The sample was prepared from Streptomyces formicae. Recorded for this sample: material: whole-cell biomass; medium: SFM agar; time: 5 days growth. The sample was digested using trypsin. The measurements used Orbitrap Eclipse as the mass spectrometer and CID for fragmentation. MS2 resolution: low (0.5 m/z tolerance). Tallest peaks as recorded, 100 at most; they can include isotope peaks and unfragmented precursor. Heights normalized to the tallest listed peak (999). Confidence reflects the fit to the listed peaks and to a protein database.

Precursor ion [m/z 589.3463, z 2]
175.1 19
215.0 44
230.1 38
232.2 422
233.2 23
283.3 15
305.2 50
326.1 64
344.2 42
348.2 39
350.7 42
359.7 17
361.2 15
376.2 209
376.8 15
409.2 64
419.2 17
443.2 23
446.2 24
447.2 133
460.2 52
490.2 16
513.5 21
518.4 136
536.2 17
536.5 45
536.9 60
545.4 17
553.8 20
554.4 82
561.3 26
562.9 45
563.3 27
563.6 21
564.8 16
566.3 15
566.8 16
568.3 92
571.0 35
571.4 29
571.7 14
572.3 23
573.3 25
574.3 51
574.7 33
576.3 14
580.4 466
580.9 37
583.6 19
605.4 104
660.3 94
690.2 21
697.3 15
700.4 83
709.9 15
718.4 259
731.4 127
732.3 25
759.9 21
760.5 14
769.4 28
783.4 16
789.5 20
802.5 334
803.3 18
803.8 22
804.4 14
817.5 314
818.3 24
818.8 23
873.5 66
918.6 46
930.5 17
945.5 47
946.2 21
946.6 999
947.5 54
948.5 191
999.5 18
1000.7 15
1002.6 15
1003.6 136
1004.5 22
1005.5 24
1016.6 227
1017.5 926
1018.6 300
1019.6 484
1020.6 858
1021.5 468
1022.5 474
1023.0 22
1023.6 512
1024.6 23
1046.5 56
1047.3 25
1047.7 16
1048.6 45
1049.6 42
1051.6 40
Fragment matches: y2 at 232.2; y3 at 361.2; y4 at 460.2; y5 at 573.3; y6 at 660.3; y7 at 731.4; y8 at 802.5; b1 at 376.2; b2 at 447.2; b3 at 518.4; b4 at 605.4; b5 at 718.4; b6 at 817.5; b7 at 946.6; b8 at 1003.6; y3-17 at 344.2; y4-17 at 443.2; b5-18 at 700.4; a1 at 348.2; a7 at 918.6; precursor-18^2 at 580.4; y7 13C at 732.3; y8 13C at 803.3; b6 13C at 818.3; b7 13C at 947.5; b8 13C at 1004.5
Interpretation: (tmtpro)-AAASIVEGR
Estimated probability: 99%
PTMs: a TMTpro tag on the N-terminus
Molecular formula: C44[13C]7H89N13[15N]2O16
Theoretical neutral mass: 1176.6787 Da
Matched intensity: 40%
Backbone bonds with an ion: 8 of 8
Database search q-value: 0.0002
Species: Streptomyces formicae